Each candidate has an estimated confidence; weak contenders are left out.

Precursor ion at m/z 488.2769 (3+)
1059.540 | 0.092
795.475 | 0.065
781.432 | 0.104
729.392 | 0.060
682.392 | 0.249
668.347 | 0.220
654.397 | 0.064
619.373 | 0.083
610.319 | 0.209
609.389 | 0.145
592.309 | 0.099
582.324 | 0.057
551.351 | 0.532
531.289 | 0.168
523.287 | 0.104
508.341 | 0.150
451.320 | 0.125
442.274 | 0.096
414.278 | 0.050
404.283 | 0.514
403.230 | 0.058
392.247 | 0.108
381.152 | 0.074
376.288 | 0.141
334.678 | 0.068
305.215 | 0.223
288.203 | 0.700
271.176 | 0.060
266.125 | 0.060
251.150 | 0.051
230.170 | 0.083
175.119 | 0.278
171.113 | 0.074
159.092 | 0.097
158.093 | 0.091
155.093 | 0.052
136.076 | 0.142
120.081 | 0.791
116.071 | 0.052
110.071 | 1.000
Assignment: [TMTpro]-VFMLHQDLR - secure
PTMs: a TMTpro tag on the N-terminus
Mass error: +0.1 ppm
Bond coverage: 8 of 8
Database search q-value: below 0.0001
Protein match: Histone-lysine N-methyltransferase EHMT2 (EHMT2, Q96KQ7)
Residues: 1124-1132
Observed mass: 1461.809 Da
Stretches of unproven order: none
Fragment matches: 175.119 [y(1)] | 288.203 [y(2)] | 403.230 [y(3)] | 531.289 [y(4)] | 668.347 [y(5)] | 334.678 [y(5)^2+] | 781.432 [y(6)] | 1059.540 [y(8)] | 404.283 [b(1)] | 551.351 [b(2)] | 682.392 [b(3)] | 795.475 [b(4)] | 158.093 [y(1)-NH3] | 271.176 [y(2)-NH3] | 376.288 [a(1)] | 654.397 [a(3)] | 251.150 [internal LH] | 266.125 [internal HQ] | 381.152 [internal HQD] | 110.071 [H immonium] | 120.081 [F immonium] | 305.215 [tag ion]

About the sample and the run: Sample from Homo sapiens. Conditions of this sample: strain: LNCaP; material: nuclear lysate. Digestion was done with trypsin. Data were collected with HCD fragmentation on Orbitrap Exploris 480.